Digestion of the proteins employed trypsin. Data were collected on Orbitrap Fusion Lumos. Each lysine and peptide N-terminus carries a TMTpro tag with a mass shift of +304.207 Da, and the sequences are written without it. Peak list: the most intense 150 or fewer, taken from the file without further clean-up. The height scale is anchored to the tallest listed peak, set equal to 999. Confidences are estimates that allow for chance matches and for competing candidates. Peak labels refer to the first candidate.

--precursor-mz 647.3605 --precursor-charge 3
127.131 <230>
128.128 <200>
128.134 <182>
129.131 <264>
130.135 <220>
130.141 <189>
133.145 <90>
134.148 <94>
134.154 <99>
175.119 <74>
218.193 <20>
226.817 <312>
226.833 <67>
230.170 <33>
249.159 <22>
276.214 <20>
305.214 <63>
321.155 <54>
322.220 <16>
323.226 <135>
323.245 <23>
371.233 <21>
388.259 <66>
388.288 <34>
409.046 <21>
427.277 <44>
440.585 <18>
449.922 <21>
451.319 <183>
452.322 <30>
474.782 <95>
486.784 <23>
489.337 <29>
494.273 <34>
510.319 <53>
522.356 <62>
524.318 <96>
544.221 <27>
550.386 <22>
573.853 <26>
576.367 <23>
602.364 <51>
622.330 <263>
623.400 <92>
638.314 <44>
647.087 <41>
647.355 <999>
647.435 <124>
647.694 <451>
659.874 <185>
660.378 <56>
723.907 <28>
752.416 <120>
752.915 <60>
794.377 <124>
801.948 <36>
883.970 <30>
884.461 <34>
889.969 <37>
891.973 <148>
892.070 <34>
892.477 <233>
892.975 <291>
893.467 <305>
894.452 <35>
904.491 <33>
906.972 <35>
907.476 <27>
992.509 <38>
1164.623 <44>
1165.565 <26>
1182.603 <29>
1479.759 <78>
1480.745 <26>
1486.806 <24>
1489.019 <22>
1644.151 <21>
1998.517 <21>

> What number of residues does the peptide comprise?
Residue count: 14.

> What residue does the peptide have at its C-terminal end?
R = arginine.

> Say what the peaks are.
175.119 (y1), 494.273 (y4), 622.330 (y5), 794.377 (y7), 992.509 (y9), 1182.603 (y10), 1479.759 (y13), 474.782 (b5²⁺), 524.318 (b6²⁺), 573.853 (b7²⁺), 602.364 (b8²⁺), 659.874 (b9²⁺), 723.907 (b10²⁺), 752.416 (b11²⁺), 801.948 (b12²⁺), 321.155 (y2-NH3), 1165.565 (y10-NH3), 371.233 (b4-NH3²⁺), 1486.806 (b11-NH3), 305.214 (intact tag), 127.131 (reporter), 128.128 (reporter), 128.134 (reporter), 129.131 (reporter), 130.135 (reporter), 130.141 (reporter), 133.145 (reporter), 134.148 (reporter), 134.154 (reporter), 660.378 (b9²⁺ isotope), 752.915 (b11²⁺ isotope)

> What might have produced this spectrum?
- RPLSW(kyn)VVGDQGVYR (confidence 0.90)

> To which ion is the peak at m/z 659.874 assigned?
The ion observed at m/z 659.874 is b9²⁺. It represents the first 9 residues (RPLSWVVGD), charge 2+.

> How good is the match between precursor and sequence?
With a calculated m/z of 647.3606, the error comes to -0.2 ppm.

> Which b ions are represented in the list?
b5, b6, b7, b8, b9, b10, b11 and b12.